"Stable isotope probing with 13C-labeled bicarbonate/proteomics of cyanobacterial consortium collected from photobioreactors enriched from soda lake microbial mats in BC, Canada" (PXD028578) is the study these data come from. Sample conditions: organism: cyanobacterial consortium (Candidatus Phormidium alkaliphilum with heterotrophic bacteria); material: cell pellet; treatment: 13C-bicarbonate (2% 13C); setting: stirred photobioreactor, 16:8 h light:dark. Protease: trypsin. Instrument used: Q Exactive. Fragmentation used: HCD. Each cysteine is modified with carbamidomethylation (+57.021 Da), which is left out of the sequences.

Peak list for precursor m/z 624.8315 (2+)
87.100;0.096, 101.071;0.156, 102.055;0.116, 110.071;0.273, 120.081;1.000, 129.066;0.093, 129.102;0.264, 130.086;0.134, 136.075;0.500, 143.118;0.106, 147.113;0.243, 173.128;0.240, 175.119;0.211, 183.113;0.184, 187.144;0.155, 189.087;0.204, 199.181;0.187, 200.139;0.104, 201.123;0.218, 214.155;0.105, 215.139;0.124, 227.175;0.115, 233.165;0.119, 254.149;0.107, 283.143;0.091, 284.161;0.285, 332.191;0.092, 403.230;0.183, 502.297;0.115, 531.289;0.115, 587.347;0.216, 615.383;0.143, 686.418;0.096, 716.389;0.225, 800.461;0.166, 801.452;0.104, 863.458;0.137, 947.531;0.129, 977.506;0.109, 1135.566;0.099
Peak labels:
* 175.119 = y1 +R
* 587.347 = y5
* 716.389 = y6 +E
* 863.458 = y7 +F
* 977.506 = y8 +N
* 1135.566 = y10 +SA
* 201.123 = b2 +IS
* 183.113 = b2-H2O
* 254.149 = b3-H2O
* 173.128 = a2
* 102.055 = immonium E
* 120.081 = immonium F
Sequence: ISANFEADLLR (prob. 99%)
Chemical formula: C55H89N15O18
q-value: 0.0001
Measured neutral mass: 1247.648 Da
Probably co-isolated: STLFNALVANAK (2+, m/z 624.85): y1 147.113, b2 189.087, y3 332.191, y4 403.230, y5 502.297, y6 615.383, y7 686.418, y8 800.461, y9 947.531